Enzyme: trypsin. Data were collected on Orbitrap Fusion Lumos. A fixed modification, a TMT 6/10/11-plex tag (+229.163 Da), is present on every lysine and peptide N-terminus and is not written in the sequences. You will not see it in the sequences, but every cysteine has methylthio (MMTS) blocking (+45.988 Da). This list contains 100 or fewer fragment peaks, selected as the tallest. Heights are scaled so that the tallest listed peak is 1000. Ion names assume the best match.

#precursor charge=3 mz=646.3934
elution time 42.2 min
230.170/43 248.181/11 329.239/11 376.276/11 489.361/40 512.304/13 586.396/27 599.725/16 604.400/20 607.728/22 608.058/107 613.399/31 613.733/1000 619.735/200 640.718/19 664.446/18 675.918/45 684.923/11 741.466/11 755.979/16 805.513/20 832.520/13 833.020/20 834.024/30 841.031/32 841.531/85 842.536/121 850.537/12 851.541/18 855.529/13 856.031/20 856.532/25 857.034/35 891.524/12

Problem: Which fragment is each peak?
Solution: intact tag (230.170), b1 (329.239), y1 (376.276), y2 (489.361), b3-H3PO4 (512.304), y6^2 (586.396), parent-H3PO4^3 (613.733), parent-NH3^3 (640.718), y7^2 (664.446), b8-H3PO4^2 (675.918), y9-H3PO4^2 (755.979)

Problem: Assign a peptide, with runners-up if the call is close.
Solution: VNS[+79.9663]RPIKDLK
ID confidence: near certain

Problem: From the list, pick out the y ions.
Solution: y1, y2, y6 and y7.

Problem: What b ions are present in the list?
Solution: b1.

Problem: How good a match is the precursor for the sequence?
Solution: The theoretical m/z is 646.3899, which gives an error of +5.4 ppm.

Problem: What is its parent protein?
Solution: Titin (Ttn, A2ASS6), residues 16123 to 16132.